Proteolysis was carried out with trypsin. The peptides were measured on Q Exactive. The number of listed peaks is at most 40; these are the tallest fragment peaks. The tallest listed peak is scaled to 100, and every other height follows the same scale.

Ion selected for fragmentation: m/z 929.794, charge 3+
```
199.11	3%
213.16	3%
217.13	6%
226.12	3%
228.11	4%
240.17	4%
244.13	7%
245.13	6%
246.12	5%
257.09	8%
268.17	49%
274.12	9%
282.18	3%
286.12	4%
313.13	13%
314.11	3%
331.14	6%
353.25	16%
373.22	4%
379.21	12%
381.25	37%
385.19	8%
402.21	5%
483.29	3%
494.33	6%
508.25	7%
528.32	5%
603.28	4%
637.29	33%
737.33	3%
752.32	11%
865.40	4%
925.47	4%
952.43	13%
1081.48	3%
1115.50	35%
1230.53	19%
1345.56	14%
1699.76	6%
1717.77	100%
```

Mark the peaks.
y3+ +GFR 379.21; y4+ +E 508.25; y5+ +E 637.29; y6+ +D 752.32; y7+ +I 865.40; y8+ +S 952.43; y9+ +Y 1115.50; y10+ +D 1230.53; y11+ +D 1345.56; y12++ +K 737.33; y14+ +PF 1717.77; b2+ +WS 274.12; b3+ +G 331.14; y14-H2O+ 1699.76; b3-H2O+ 313.13; a2+ 246.12; int(VL) 213.16; int(FP-CO) 217.13; int(KD) 244.13; int(FP) 245.13; int(PAV) 268.17; int(PFK) 373.22; int(PAVL) 381.25; int(PAVLI) 494.33; int(PFKDD) 603.28

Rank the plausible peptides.
WSGVFPAVLIPFKDDYSIDEEGFR [0.99]

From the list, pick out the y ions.
y3, y4, y5, y6, y7, y8, y9, y10, y11, y12 and y14.

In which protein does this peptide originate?
Dihydrodipicolinate synthetase family protein (BG04_5917, A0A0B6AKZ8), residues 7 to 30.

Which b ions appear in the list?
b2 and b3.